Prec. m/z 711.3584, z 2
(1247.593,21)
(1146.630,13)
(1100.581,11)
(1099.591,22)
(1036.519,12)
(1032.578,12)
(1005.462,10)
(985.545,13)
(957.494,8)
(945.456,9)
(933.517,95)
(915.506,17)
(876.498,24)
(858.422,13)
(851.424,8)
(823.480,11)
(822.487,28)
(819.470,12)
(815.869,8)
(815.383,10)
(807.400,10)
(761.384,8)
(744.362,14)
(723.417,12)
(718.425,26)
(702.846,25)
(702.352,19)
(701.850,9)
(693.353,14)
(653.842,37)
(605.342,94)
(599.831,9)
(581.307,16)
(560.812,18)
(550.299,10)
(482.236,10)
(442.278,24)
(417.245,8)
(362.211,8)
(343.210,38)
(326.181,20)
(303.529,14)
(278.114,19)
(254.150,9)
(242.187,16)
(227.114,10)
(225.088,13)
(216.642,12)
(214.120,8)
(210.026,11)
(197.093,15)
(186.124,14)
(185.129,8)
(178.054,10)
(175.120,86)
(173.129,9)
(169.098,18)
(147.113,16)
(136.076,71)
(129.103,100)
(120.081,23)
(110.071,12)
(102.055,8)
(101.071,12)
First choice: SREEIEQFLDR
Confidence: fair
Alternative assignments: DADRLSFAEIER (speculative)
The fragments do not clearly separate these candidates.
Peak assignments, assuming the first:
(1247.593,21) b(10)
(1146.630,13) n/a
(1100.581,11) n/a
(1099.591,22) n/a
(1036.519,12) n/a
(1032.578,12) n/a
(1005.462,10) n/a
(985.545,13) n/a
(957.494,8) n/a
(945.456,9) n/a
(933.517,95) n/a
(915.506,17) n/a
(876.498,24) n/a
(858.422,13) n/a
(851.424,8) n/a
(823.480,11) n/a
(822.487,28) n/a
(819.470,12) n/a
(815.869,8) n/a
(815.383,10) n/a
(807.400,10) y(6)
(761.384,8) n/a
(744.362,14) b(6)
(723.417,12) n/a
(718.425,26) n/a
(702.846,25) parent-NH3²⁺
(702.352,19) parent-H2O²⁺
(701.850,9) n/a
(693.353,14) n/a
(653.842,37) n/a
(605.342,94) n/a
(599.831,9) n/a
(581.307,16) n/a
(560.812,18) n/a
(550.299,10) y(4)
(482.236,10) n/a
(442.278,24) n/a
(417.245,8) n/a
(362.211,8) n/a
(343.210,38) n/a
(326.181,20) n/a
(303.529,14) n/a
(278.114,19) n/a
(254.150,9) n/a
(242.187,16) n/a
(227.114,10) b(2)-NH3
(225.088,13) n/a
(216.642,12) n/a
(214.120,8) n/a
(210.026,11) n/a
(197.093,15) n/a
(186.124,14) n/a
(185.129,8) n/a
(178.054,10) n/a
(175.120,86) y(1)
(173.129,9) n/a
(169.098,18) n/a
(147.113,16) n/a
(136.076,71) n/a
(129.103,100) n/a
(120.081,23) Imm-F
(110.071,12) n/a
(102.055,8) Imm-E
(101.071,12) Imm-Q

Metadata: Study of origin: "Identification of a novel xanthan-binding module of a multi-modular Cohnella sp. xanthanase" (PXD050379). The biological material was derived from Cohnella sp. Experimental condition: strain: 56 VKM B-36720; genome: JAZDQE000000000; material: culture supernatant (secretome); extract: in-gel tryptic digest. The protease here was trypsin. For these measurements the instrument was Q Exactive HF and fragmentation was done by HCD.